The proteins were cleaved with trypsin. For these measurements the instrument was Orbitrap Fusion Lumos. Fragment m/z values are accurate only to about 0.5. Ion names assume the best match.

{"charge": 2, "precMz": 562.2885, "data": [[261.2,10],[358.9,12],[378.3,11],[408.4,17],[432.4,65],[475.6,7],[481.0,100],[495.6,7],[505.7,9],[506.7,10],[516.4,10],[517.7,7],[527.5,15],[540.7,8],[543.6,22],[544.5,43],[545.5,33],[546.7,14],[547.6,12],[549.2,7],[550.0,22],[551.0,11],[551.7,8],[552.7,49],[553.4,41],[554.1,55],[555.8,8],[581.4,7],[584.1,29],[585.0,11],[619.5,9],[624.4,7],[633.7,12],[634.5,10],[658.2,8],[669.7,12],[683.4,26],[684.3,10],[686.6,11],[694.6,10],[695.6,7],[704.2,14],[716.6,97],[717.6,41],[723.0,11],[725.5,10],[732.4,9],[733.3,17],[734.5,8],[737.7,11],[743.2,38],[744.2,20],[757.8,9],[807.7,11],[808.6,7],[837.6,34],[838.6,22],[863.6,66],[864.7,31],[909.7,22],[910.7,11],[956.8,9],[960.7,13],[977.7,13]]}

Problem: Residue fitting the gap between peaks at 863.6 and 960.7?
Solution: The gap comes to 97.1. The residue that fits is proline (P), residue mass 97.1.

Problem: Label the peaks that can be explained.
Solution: 261.2 b2; 358.9 y6(2+); 408.4 b3; 432.4 y7(2+); 481.0 y8(2+); 553.4 precursor-H2O(2+); 619.5 y5; 716.6 y6; 717.6 y6 iso1; 863.6 y7; 864.7 y7 iso1; 960.7 y8; 977.7 b8

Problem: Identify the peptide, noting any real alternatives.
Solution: YPFPEETLK
Conf.: confident
Competing matches: -

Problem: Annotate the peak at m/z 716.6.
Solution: m/z 716.6 is due to y6, that is, the last 6 residues (PEETLK), charge 1+.